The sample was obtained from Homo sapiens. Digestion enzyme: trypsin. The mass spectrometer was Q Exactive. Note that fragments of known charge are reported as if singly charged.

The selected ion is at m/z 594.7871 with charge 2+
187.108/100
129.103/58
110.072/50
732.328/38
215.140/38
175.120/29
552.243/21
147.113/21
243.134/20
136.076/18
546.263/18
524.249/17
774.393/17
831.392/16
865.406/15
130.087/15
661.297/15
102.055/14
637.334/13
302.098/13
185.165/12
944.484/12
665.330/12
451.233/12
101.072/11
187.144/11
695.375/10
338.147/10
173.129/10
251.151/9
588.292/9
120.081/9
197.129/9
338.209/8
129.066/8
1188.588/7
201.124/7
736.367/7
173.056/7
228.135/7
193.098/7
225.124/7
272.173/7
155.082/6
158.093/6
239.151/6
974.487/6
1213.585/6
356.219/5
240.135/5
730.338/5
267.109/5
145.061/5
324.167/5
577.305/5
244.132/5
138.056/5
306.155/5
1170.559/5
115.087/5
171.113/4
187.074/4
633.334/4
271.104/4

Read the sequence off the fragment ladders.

The precursor at m/z 594.7871 with charge 2+ has a neutral mass of 1187.560 Da.

The y series goes from the C-terminus, and its starting value is water plus a proton (19.018):
y2 187.108: +168.090 = a gap that may be A + P (this step gives no order)
y3 324.167: +137.059 = H
y5 524.249: +200.082 = a gap that may be A + E (this step gives no order)
y6 637.334: +113.085 = L/I
y7 774.393: +137.059 = H
Final y -> MH+: 414.17 = a gap, not read here

For the b series, read from the N-terminus and start from a proton (1.007):
b2 173.056: +172.049 = a gap that may be D + G (this step gives no order)
b3 302.098: +129.042 = E
b5 552.243: +250.145 = a gap that may be H + L/I (this step gives no order)
b6 665.330: +113.087 = L/I
b7 736.367: +71.037 = A
b8 865.406: +129.039 = E
The last b ion falls 305.15 short of MH+ minus water, which corresponds to a gap, not read here

From b 302.098, y 774.393 and the neutral mass: 113.08 = L/I

These singly charged ions give only part of the sequence: [172.049]ELHLAEH[168.090]. L = Leu or Ile.

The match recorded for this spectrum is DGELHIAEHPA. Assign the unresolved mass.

172.049: DG, 172.048 by calculation
168.090: PA, 168.090 by calculation
Total: 1187.557 Da calculated, 1187.560 Da from the precursor.

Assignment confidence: 0.99
Peak assignments:
mz,ion
102.06,E immonium
110.07,H immonium
145.06,a2
173.06,b2
187.11,y2
302.10,b3
306.16,y3-H2O
324.17,y3
338.15,int. AEH
451.23,int. HIAE
524.25,y5
552.24,b5
637.33,y6
665.33,b6
736.37,b7
774.39,y7
865.41,b8